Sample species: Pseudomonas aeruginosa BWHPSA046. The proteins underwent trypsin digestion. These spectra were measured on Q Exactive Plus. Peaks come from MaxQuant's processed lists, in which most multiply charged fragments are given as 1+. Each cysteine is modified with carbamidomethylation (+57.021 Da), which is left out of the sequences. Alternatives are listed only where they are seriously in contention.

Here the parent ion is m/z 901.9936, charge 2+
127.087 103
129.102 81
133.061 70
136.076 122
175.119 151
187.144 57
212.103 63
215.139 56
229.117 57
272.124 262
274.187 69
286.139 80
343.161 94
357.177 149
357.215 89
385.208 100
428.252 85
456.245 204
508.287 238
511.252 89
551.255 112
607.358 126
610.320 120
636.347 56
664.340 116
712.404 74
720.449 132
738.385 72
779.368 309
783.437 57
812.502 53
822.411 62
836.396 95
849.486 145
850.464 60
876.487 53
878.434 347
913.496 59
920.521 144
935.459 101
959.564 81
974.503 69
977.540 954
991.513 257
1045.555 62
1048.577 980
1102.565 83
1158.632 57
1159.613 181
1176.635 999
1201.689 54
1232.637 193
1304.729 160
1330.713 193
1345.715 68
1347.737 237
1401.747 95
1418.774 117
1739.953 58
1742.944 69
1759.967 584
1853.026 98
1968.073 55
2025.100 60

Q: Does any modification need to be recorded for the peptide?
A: Yes; carbamylation on K6.

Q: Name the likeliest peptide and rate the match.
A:
  VGDLAK(carb)QAGAEIVSFVR (prob. 0.90)

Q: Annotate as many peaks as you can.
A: 129.102 a2; 175.119 y1; 229.117 internal DL; 272.124 b3; 274.187 y2; 286.139 internal GDL; 357.177 internal GDLA; 357.215 a4; 385.208 b4; 428.252 a5; 456.245 b5; 508.287 y4; 607.358 y5; 610.320 b6-NH3; 849.486 y7; 920.521 y8; 977.540 y9; 1048.577 y10; 1158.632 y11-H2O; 1159.613 y11-NH3; 1176.635 y11; 1330.713 y12-NH3; 1347.737 y12; 1401.747 y13-NH3; 1418.774 y13

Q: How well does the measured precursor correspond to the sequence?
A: The theoretical m/z is 901.9916, which gives an error of +2.2 ppm.

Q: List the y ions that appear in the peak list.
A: y1, y2, y4, y5, y7, y8, y9, y10, y11, y12 and y13.

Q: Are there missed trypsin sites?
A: Zero missed sites.

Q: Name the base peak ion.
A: The ion observed at m/z 1176.635 is y11. It represents the last 11 residues (QAGAEIVSFVR), charge 1+.